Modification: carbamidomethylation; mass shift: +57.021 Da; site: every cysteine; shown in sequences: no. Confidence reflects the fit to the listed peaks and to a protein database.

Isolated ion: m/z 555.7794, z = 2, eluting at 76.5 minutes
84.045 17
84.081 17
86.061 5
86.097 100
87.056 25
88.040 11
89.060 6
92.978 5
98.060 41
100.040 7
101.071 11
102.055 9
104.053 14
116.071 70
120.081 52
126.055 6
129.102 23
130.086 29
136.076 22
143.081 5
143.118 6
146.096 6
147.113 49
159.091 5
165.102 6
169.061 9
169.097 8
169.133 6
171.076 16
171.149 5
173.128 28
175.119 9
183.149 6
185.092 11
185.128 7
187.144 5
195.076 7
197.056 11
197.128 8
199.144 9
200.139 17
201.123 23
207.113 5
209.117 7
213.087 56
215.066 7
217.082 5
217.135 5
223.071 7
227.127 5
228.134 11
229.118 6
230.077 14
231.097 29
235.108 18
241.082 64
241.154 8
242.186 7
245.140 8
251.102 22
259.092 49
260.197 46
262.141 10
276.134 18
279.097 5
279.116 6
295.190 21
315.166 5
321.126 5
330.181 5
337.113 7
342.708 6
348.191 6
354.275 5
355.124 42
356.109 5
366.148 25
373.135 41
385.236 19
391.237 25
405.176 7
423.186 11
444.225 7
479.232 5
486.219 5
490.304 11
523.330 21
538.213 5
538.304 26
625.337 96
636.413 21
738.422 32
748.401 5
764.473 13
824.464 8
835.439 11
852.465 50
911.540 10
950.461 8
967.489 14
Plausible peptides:
* [Acetyl]-TDNISFMLK | 0.99
Molecular formula: C49H79N11O16S
Precursor mass error: +1.4 ppm
Cleavages seen: 8 of 8
Protein's organism: Homo sapiens
Ion assignments: y1 at 147.113, y2 at 260.197, y3 at 391.237, y4 at 538.304, y5 at 625.337, y6 at 738.422, y7 at 852.465, y8 at 967.489, b2 at 259.092, b3 at 373.135, b4 at 486.219, y1-H2O at 129.102, y1-NH3 at 130.086, y2-H2O at 242.186, y7-NH3 at 835.439, y8-NH3 at 950.461, b2-H2O at 241.082, b3-H2O at 355.124, b3-NH3 at 356.109, a1 at 116.071, a2 at 231.097, int. IS-CO at 173.128, int. NI-CO at 200.139, int. IS at 201.123, int. SF-CO at 207.113, int. NI at 228.134, int. DN at 230.077, int. SF at 235.108, int. FM at 279.116, int. NIS at 315.166, int. ISF-H2O at 330.181, int. ISF at 348.191, int. SFM at 366.148, int. ISFM at 479.232, immonium K-NH3 at 84.081, immonium L/I at 86.097, immonium N at 87.056, immonium D at 88.040, immonium M at 104.053, immonium F at 120.081

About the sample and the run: Species: Homo sapiens. The study maps TNF-alpha signaling in A549 human lung carcinoma cells using SILAC-based quantitative proteomics: a phosphoproteome time course, ubiquitin remnant (diGly) profiling after 5 and 15 min TNF-alpha, and temporal pull-downs of the FLAG-TNF receptor signaling complex. A further SILAC pull-down compares the complex after SPATA2 knockdown with control siRNA. Each run holds a mix of SILAC-labelled conditions. Experimental condition: strain: A549; material: cells; treatment: TNF-alpha; extract: FLAG-TNF receptor complex pull-down, in-gel digestion; method: SILAC labelling; fraction: 2. The digest was prepared with trypsin. MS/MS fragmentation: HCD.